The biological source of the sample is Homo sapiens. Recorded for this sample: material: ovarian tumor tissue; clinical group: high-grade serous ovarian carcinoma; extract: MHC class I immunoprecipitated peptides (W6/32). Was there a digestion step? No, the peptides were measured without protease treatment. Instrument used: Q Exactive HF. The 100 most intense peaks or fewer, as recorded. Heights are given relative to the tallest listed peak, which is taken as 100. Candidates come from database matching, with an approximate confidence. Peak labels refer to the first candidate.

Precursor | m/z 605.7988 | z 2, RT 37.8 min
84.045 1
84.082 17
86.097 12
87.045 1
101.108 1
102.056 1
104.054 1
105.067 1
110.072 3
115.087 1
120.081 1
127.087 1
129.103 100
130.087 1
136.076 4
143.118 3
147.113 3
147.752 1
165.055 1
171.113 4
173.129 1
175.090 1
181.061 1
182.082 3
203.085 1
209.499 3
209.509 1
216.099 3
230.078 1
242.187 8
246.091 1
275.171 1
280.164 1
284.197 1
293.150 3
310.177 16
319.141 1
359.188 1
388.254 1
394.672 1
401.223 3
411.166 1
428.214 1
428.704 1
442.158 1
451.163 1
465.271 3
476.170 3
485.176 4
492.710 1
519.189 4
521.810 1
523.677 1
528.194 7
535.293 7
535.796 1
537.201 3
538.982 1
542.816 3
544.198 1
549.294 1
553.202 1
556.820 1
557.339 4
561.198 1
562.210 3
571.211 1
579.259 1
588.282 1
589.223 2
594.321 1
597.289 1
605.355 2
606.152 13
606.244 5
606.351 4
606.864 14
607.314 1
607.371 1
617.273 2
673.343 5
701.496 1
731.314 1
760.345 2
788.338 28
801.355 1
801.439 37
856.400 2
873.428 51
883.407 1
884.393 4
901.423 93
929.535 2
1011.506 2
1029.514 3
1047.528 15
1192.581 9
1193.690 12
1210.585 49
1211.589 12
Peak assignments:
182.082  y1
310.177  y2
594.321  y5
203.085  b2
359.188  b3
617.273  b5
731.314  b6
788.338  b7
394.672  b7(2+)
901.423  b8
1029.514  b9
293.150  y2-NH3
883.407  b8-H2O
884.393  b8-NH3
1011.506  b9-H2O
175.090  a2
760.345  a7
873.428  a8
597.289  precursor-NH3(2+)
1210.585  precursor
84.045  E-H2O immonium
84.082  K-NH3 immonium
86.097  L/I immonium
101.108  K immonium
102.056  E immonium
104.054  M immonium
136.076  Y immonium
1211.589  precursor 13C
Sequence: AMREENGLKY, very strong
Formula: C51H83N15O17S | Error: +1.5 ppm | Cleavages seen: 7 of 9 | Protein's organism: Homo sapiens | Precursor neutral mass: 1209.583 Da